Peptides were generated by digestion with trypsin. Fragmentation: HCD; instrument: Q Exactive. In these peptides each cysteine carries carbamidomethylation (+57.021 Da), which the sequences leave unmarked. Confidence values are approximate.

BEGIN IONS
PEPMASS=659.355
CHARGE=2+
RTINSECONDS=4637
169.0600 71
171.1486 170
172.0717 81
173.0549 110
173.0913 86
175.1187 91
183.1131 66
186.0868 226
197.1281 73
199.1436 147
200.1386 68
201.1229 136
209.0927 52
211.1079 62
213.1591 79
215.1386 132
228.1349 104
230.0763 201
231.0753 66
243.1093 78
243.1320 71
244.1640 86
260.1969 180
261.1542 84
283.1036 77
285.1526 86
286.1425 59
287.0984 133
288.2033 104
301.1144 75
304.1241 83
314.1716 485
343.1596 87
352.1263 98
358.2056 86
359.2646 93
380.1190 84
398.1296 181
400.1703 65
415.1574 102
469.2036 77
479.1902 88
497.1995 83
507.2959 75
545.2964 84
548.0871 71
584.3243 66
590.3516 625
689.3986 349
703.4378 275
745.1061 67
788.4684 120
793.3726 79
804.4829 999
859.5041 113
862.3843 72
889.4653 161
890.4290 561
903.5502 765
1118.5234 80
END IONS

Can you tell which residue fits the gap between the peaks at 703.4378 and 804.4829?
Observed 101.0451, residue mass 101.0477, matched to threonine (T).

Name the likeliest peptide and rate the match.
GGDGQVTLGSSVIK - 0.99

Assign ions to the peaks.
260.1969 (y2), 359.2646 (y3), 590.3516 (y6), 703.4378 (y7), 804.4829 (y8), 903.5502 (y9), 230.0763 (b3), 287.0984 (b4), 415.1574 (b5), 398.1296 (b5-NH3), 497.1995 (b6-NH3), 173.0549 (int. GD), 183.1131 (int. VT-H2O), 186.0868 (int. GQ), 197.1281 (int. TL-H2O), 200.1386 (int. QV-CO), 201.1229 (int. VT), 213.1591 (int. VI), 215.1386 (int. TL), 228.1349 (int. QV), 301.1144 (int. DGQ)

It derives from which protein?
ATP-dependent protease subunit HslV (hslV, O67587), residues 20 to 33.

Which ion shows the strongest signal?
m/z 804.4829 is y8: the last 8 residues (TLGSSVIK), charge 1+.